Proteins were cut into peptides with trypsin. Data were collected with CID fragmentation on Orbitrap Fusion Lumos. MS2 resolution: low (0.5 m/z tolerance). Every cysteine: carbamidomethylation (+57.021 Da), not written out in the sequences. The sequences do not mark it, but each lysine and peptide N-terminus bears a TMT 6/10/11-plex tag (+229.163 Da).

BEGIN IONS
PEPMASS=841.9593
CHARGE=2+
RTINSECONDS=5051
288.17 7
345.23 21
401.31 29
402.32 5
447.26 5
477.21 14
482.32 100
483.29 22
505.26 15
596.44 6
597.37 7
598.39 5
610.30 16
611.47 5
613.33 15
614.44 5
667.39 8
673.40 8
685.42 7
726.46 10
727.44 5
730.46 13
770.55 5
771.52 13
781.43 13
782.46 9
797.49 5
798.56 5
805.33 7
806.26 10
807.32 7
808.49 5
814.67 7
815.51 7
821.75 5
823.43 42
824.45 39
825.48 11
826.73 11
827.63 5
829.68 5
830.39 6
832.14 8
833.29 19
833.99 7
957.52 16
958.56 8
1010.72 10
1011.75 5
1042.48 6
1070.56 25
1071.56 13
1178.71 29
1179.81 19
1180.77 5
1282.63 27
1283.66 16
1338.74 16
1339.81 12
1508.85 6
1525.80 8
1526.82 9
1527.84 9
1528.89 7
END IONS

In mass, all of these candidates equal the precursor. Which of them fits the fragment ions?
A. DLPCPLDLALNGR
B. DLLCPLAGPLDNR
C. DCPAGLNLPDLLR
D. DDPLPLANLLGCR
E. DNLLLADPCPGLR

C.

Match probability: 0.99
Labelled peaks: y2 at 288.17, y3 at 401.31, y5 at 613.33, y6 at 726.46, y9 at 1010.72, y11 at 1178.71, y12 at 1338.74, b1 at 345.23, b2 at 505.26, b4 at 673.40, b5 at 730.46, b7 at 957.52, b8 at 1070.56, b10 at 1282.63, b12 at 1508.85, y5-NH3 at 596.44, y7-NH3 at 823.43, a2 at 477.21, a6 at 815.51, precursor-H2O^2+ at 833.29, y3 isotope at 402.32, y5 isotope at 614.44, y6 isotope at 727.44, b7 isotope at 958.56, y9 isotope at 1011.75, b8 isotope at 1071.56, y11 isotope at 1179.81, b10 isotope at 1283.66, y12 isotope at 1339.81